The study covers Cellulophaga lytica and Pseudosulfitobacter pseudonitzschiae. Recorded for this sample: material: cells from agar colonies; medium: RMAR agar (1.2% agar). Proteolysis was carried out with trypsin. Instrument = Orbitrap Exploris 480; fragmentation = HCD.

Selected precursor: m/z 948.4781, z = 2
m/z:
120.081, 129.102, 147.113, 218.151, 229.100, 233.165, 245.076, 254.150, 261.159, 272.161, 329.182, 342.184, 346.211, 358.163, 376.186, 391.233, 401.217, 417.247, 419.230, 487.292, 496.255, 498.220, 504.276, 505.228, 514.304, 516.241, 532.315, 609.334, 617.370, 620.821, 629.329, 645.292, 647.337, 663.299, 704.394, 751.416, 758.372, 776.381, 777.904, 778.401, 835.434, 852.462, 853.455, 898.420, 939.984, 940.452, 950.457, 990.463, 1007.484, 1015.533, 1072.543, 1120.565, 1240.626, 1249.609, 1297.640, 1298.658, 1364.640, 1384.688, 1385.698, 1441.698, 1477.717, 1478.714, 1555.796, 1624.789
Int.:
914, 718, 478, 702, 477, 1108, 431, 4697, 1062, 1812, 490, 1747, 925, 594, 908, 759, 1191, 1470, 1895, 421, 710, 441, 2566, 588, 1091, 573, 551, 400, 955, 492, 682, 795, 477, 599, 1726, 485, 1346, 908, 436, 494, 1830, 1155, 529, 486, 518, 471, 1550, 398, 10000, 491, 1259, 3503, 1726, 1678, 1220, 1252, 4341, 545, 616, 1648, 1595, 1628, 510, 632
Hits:
1) GTIFLDEIGDMSLSAQAK (0.99)
Elemental formula: C82H134N20O29S
Matched intensity: 74%
Bonds covered: 15 of 17
Organism: Cellulophaga lytica
Observed mass: 1894.942 Da
Stretches of unproven order: G1-I3
Interpreted peaks: y10 at 1007.48, b3-18 at 254.15, y13 at 1364.64, y11 at 1120.57, y5 at 504.28, b4 at 419.23, y8 at 835.43, b3 at 272.16, y7 at 704.39, y12 at 1249.61, y14 iso1 at 1478.71, y14 at 1477.72, y9 at 950.46, y4 at 417.25, b7-18 at 758.37, b4-18 at 401.22, IF-28 internal at 233.17, b5-18 at 514.30, IF internal at 261.16, y6 at 617.37, y3 at 346.21, immonium F at 120.08, FLD internal at 376.19, b7 at 776.38, a4 at 391.23, y1-18 at 129.10, y2 at 218.15, b6-18 at 629.33, y15 at 1624.79, LDE internal at 358.16, FLDE internal at 505.23, b5 at 532.32, y3-17 at 329.18, y1 at 147.11, b6 at 647.34, DE internal at 245.08, y10-17 at 990.46